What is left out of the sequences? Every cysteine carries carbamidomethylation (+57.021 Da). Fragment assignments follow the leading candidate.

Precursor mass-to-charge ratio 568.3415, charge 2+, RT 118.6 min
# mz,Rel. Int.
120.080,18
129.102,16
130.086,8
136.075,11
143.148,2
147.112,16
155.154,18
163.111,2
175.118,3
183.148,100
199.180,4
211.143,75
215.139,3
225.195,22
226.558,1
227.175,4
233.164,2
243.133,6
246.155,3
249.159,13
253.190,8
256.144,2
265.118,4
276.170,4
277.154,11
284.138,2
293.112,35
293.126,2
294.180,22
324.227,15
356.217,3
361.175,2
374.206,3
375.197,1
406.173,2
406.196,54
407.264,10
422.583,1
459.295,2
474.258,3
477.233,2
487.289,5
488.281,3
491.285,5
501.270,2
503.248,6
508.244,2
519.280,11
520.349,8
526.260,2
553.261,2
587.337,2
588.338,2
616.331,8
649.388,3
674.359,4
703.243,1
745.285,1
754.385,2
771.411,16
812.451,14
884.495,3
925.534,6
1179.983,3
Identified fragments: 147.112 y1+ | 294.180 y2+ | 407.264 y3+ | 520.349 y4+ | 649.388 y5+ | 812.451 y6+ | 925.534 y7+ | 211.143 b2+ | 324.227 b3+ | 487.289 b4+ | 616.331 b5+ | 129.102 y1-H2O+ | 130.086 y1-NH3+ | 276.170 y2-H2O+ | 277.154 y2-NH3+ | 183.148 a2+ | 459.295 a4+ | 588.338 a5+ | 199.180 int. LL-CO | 215.139 int. EL-CO | 227.175 int. LL | 243.133 int. EL | 265.118 int. YE-CO | 293.112 int. YE | 356.217 int. ELL | 406.196 int. IYE | 477.233 int. AIYE | 519.280 int. IYEL | 120.080 immonium F | 136.075 immonium Y
Proposed peptides:
- [+26.0157]-IAIYELLFK	fairly confident
Error: -0.4 ppm
Bond coverage: 7 of 8
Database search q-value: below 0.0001
Source protein: Small ribosomal subunit protein eS10 (RPS10, P46783)
Position in protein: 9-17
Taxon: Homo sapiens
Measured neutral mass: 1134.668 Da
Stretches of unproven order: I1-A2

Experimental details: The sample under study is from Homo sapiens. The proteins underwent trypsin digestion. The measurements used Q Exactive HF as the mass spectrometer and HCD for fragmentation.